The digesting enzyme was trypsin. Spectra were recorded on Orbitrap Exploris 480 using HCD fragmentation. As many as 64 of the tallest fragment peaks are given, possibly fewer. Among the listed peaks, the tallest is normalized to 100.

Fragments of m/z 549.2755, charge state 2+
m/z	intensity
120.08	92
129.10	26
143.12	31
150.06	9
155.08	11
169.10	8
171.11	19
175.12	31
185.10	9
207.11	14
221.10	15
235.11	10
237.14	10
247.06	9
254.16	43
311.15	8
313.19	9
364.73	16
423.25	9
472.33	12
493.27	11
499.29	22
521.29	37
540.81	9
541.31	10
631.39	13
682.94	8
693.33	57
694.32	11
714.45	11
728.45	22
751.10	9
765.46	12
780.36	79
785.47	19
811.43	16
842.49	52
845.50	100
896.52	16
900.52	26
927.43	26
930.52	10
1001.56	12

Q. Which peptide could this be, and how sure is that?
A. GLFSGDFAAGR
Match confidence: 0.99
Lower-ranked matches: none close

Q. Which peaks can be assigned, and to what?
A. [(120.08, "imm. F"), (780.36, "y8"), (693.33, "y7"), (521.29, "y5"), (143.12, "a2"), (175.12, "y1"), (927.43, "y9"), (171.11, "b2")]